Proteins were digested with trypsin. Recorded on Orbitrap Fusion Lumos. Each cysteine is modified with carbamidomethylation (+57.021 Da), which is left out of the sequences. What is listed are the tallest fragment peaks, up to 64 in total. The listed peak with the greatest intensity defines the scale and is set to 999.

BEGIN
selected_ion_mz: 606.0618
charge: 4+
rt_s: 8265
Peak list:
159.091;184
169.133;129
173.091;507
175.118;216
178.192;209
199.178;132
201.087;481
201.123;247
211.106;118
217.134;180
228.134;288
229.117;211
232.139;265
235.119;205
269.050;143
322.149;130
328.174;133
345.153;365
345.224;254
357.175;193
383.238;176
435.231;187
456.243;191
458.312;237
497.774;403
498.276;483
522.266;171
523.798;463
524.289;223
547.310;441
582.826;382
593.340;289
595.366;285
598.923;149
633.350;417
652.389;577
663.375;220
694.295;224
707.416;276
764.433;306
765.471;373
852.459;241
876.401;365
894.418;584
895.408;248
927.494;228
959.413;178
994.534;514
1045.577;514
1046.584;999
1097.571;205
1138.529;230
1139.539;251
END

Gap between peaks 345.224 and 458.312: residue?
The peaks are 113.088 apart, matching leucine or isoleucine (L/I) with residue mass 113.084.

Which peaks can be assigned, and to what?
mz,ion
652.389,y6
994.534,y9
498.276,y9++ isotope
547.310,y10++
633.350,y12++
497.774,y9++
582.826,y11++
765.471,y7
595.366,y5
232.139,y2
345.224,y3
1139.539,b11-H2O isotope
458.312,y4
1138.529,b11-H2O
694.295,b7-H2O
175.118,y1
435.231,internal-SPHI
383.238,y7++
322.149,internal-SPH

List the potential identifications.
EGGFSPHISPFTAVNDLGHLLGR 99%

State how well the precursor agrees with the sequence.
Against the calculated m/z of 606.0632, the error is -2.3 ppm.

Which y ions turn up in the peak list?
y1, y2, y3, y4, y5, y6, y7, y9, y10, y11 and y12.